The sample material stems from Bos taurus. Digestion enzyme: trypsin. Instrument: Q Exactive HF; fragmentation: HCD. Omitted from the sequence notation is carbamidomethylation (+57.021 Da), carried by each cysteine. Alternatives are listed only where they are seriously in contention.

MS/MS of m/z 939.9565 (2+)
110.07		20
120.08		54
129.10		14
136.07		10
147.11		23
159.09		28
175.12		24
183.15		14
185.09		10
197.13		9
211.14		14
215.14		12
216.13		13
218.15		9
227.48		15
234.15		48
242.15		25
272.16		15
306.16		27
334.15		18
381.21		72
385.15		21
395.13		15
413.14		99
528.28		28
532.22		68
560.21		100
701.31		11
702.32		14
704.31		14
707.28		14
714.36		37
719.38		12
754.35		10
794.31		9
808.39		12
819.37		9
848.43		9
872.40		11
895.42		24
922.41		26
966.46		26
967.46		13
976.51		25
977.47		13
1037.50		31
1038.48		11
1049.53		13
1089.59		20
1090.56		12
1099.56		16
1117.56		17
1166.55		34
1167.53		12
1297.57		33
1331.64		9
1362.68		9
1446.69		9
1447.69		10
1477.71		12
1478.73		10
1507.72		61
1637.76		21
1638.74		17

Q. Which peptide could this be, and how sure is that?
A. AAVCDCLLQEHFFLR
Posterior probability: 99%

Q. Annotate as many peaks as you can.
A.
110.07: H immonium
120.08: F immonium
175.12: y1
242.15: b3
819.37: y12++
848.43: y6
895.42: y14-H2O++
976.51: y7
1089.59: y8
1297.57: b11
1362.68: y10
1477.71: y11
1637.76: y12

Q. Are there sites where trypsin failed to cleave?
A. No.

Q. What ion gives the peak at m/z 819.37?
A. mz=819.37; ion=y12++; description=the last 12 residues (CDCLLQEHFFLR), charge 2+